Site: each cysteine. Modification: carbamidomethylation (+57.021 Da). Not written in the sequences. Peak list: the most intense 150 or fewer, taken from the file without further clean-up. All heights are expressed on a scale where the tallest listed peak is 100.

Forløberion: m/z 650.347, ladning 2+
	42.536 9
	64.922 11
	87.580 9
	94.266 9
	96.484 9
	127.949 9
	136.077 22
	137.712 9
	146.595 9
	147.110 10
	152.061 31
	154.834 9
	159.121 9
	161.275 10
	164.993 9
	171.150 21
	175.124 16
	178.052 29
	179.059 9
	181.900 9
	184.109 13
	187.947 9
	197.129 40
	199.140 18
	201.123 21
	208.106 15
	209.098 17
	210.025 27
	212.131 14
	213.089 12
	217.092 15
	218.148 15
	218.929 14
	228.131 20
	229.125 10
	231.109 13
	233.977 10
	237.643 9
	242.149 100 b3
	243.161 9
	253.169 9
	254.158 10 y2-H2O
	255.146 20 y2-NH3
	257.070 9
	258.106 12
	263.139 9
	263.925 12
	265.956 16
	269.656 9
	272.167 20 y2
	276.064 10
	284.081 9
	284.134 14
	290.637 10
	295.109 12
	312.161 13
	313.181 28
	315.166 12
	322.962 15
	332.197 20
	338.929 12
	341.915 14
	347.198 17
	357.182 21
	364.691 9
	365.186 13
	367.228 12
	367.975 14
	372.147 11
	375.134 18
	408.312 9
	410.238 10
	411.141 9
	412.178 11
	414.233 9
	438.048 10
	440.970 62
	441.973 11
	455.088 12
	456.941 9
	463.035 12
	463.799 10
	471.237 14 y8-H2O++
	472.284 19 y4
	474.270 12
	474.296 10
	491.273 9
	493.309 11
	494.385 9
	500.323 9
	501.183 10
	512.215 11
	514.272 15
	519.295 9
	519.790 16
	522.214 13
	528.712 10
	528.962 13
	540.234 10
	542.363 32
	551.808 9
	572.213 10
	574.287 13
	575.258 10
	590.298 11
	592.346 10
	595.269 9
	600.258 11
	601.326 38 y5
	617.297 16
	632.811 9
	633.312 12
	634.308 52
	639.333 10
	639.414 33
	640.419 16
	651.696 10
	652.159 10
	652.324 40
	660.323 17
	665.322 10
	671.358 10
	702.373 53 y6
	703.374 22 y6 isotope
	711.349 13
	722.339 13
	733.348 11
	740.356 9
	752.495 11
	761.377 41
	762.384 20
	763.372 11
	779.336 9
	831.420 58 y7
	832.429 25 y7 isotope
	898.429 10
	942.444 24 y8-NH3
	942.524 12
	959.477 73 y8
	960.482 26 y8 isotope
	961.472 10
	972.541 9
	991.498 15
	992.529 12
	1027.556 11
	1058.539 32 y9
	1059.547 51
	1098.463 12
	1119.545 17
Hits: {"AAVVQETESLPR": "99%"}
Theoretical neutral mass: 1298.6830 Da
Backbone bonds with an ion: 7 of 11
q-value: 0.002
Organism: Chlamydomonas reinhardtii
Order not fixed by the main ion series: A1-V3, S9-L10, P11-R12

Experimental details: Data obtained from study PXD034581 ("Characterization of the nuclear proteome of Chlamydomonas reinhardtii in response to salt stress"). Material from Chlamydomonas reinhardtii was analysed. Sample details: strain: CC-503 cw92 mt+; material: cells; extract: nuclear proteins; medium: TAP medium; time: 24 h. Digest: trypsin. Spectra were acquired on maXis.